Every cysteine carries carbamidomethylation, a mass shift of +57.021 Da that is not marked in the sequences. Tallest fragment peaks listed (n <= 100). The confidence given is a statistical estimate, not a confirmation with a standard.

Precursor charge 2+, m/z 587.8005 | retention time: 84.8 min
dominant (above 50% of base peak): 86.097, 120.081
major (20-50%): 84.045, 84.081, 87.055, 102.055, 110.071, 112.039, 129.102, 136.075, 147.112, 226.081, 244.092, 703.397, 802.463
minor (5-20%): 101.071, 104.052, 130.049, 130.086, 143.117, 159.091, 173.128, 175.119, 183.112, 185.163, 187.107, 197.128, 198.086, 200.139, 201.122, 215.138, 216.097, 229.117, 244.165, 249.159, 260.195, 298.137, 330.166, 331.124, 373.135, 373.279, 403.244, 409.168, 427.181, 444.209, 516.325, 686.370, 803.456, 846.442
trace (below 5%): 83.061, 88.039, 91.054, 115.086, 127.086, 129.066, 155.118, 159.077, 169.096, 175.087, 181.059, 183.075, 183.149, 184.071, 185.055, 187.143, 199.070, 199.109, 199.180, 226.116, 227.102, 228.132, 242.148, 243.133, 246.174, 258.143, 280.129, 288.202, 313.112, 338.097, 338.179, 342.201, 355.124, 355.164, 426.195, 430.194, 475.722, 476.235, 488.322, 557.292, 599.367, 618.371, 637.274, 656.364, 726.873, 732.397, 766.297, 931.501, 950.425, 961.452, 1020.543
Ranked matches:
* [Acetyl]-SNEVNTDLLK | high, 99%
Modifications: acetylation on the N-terminus | Theoretical neutral mass: 1173.5877 Da | Explained intensity: 52% | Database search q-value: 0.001 | Measured neutral mass: 1173.586 Da | Residues whose order the peaks leave open: N5-D7
Peak identities: 86.097 (immonium L/I); 226.081 (b2-H2O); 129.102 (y1-H2O); 703.397 (y6); 147.112 (y1); 84.081 (immonium K-NH3); 244.092 (b2); 802.463 (y7); 84.045 (immonium E-H2O); 87.055 (immonium N); 102.055 (a1); 130.086 (y1-NH3); 216.097 (a2); 373.135 (b3); 331.124 (NTD internal); 444.209 (EVNT internal); 260.195 (y2); 130.049 (b1); 373.279 (y3); 686.370 (y6-NH3); 330.166 (TDL internal); 88.039 (immonium D); 931.501 (y8); 355.124 (b3-H2O); 313.112 (NTD-H2O internal); 430.194 (VNTD internal); 342.201 (DLL internal)

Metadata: Taxonomy: Mytilus edulis. Peptides were generated by digestion with trypsin. Spectra were acquired on Q Exactive.